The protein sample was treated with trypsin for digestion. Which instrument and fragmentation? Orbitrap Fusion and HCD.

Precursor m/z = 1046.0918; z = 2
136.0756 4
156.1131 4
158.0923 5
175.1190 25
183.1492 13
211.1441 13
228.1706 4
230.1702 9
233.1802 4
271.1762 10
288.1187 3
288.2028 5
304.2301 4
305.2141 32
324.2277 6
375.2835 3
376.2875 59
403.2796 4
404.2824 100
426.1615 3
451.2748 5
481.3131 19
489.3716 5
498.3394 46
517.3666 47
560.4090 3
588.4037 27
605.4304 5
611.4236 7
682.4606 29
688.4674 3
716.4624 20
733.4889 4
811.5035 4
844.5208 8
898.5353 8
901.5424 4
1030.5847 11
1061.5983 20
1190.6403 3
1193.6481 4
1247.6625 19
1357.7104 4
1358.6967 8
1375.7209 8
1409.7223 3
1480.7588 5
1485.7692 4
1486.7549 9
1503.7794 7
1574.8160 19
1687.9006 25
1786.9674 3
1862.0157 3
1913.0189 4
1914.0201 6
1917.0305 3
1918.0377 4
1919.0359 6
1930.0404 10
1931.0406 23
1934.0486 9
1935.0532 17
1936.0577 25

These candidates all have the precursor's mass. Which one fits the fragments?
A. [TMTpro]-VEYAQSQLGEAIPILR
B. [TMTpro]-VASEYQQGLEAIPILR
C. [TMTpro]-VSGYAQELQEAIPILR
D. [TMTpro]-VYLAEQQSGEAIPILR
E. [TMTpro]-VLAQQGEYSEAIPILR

The answer is E. Looking at matched b and y ions, we get 11 for A, 11 for B, 11 for C, 11 for D and 24 for E.

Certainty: 0.99
Peaks accounted for:
175.1190  y1 +R
288.2028  y2 +L
498.3394  y4 +PI
611.4236  y5 +I
682.4606  y6 +A
811.5035  y7 +E
898.5353  y8 +S
1061.5983  y9 +Y
1190.6403  y10 +E
1247.6625  y11 +G
1375.7209  y12 +Q
1503.7794  y13 +Q
1574.8160  y14 +A
1687.9006  y15 +L
404.2824  b1 +[TMTpro]-V
517.3666  b2 +L
588.4037  b3 +A
716.4624  b4 +Q
844.5208  b5 +Q
901.5424  b6 +G
1030.5847  b7 +E
1193.6481  b8 +Y
1409.7223  b10 +SE
1480.7588  b11 +A
158.0923  y1-NH3
271.1762  y2-NH3
481.3131  y4-NH3
1357.7104  y12-H2O
1358.6967  y12-NH3
1485.7692  y13-H2O
1486.7549  y13-NH3
1786.9674  b14-NH3
376.2875  a1
489.3716  a2
560.4090  a3
688.4674  a4
183.1492  int IP-CO
211.1441  int IP
288.1187  int SEA
324.2277  int IPI
136.0756  Y immonium
305.2141  whole tag